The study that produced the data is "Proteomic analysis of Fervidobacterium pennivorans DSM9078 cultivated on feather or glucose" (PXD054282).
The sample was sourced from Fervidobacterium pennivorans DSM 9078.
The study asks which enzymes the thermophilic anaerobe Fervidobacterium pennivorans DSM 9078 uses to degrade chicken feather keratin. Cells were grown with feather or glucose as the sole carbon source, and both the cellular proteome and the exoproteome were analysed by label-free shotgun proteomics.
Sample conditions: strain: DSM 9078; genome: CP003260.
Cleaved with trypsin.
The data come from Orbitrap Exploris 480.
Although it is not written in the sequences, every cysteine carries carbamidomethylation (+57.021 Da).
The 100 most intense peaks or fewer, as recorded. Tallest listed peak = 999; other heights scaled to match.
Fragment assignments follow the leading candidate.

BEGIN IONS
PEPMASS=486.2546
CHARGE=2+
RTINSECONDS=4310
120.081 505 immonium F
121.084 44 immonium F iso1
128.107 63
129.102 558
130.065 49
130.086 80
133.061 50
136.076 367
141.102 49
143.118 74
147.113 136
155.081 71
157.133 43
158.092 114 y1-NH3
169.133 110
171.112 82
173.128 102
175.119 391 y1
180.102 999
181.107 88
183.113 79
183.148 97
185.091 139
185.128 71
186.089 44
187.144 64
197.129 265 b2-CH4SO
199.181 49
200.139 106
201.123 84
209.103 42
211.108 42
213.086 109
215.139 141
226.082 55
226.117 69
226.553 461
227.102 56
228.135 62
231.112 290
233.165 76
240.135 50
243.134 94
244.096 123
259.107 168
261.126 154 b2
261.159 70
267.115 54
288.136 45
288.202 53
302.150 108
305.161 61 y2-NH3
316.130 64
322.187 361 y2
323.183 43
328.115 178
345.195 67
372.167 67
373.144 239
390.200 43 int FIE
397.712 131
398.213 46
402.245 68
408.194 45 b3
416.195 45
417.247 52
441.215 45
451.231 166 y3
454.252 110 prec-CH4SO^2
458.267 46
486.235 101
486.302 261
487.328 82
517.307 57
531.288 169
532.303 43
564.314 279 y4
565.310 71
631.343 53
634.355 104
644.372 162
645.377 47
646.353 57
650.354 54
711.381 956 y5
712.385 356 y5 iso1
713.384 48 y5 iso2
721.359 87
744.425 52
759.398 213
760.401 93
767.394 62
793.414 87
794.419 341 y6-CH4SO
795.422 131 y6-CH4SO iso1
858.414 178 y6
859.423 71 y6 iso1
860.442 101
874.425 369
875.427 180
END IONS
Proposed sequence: IM(+15.99)FIEFR (prob. 99%)
Modified residues: oxidation on M2
Chemical formula: C46H70N10O11S
Calculated mass: 970.4946 Da
Intensity explained: 33%
Bonds covered: 6 of 6
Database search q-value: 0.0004
Protein match: Asparagine--tRNA ligase (asnS, H9UDQ9)
Residues: 33-39
Protein's organism: Fervidobacterium pennivorans
Residues the ladder does not order: none